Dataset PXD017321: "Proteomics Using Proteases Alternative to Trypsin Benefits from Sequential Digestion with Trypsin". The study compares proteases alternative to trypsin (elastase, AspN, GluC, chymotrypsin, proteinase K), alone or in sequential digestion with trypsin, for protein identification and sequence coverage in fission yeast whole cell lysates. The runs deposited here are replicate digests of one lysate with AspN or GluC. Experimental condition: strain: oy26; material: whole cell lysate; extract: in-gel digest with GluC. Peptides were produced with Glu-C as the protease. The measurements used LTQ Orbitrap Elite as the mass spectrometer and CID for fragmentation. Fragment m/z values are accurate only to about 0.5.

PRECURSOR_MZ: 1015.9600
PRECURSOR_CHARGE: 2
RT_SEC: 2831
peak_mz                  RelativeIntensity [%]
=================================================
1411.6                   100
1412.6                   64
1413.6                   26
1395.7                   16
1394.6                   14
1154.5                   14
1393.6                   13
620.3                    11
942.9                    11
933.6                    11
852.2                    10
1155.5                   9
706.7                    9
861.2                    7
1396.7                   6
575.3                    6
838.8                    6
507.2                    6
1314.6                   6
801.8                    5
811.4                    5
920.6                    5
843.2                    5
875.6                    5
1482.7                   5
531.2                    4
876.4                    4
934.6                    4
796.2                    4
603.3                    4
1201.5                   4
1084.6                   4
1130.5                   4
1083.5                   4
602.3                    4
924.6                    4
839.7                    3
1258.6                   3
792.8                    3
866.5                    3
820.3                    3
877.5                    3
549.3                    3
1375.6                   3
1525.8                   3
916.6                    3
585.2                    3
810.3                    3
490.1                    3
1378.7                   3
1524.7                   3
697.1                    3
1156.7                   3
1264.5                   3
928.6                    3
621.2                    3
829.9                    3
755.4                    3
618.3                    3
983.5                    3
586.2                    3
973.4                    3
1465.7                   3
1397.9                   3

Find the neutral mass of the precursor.
It comes to 2029.905 Da, via (m/z − 1.00728) × 2.

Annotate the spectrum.
549.3 -> y4; 1154.5 -> y10; 1314.6 -> y11 +C(cam); 1411.6 -> y12 +P; 706.7 -> y12²⁺; 1524.7 -> y13 +I; 507.2 -> b4; 620.3 -> b5 +I; 1130.5 -> b9; 1201.5 -> b10 +A; 1258.6 -> b11 +G; 1395.7 -> b12 +H; 1482.7 -> b13 +S; 531.2 -> y4-H2O; 618.3 -> y5-H2O; 755.4 -> y6-H2O; 1393.6 -> y12-H2O; 1394.6 -> y12-NH3; 490.1 -> b4-NH3; 602.3 -> b5-H2O; 603.3 -> b5-NH3; 1378.7 -> b12-NH3; 1465.7 -> b13-NH3; 933.6 -> b16-H2O²⁺; 621.2 -> b5 M+1; 1155.5 -> y10 M+1; 1396.7 -> b12 M+1; 1412.6 -> y12 M+1; 1525.8 -> y13 M+1

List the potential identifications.
YTQNIPC(cam)PRAGHSHTYE - secure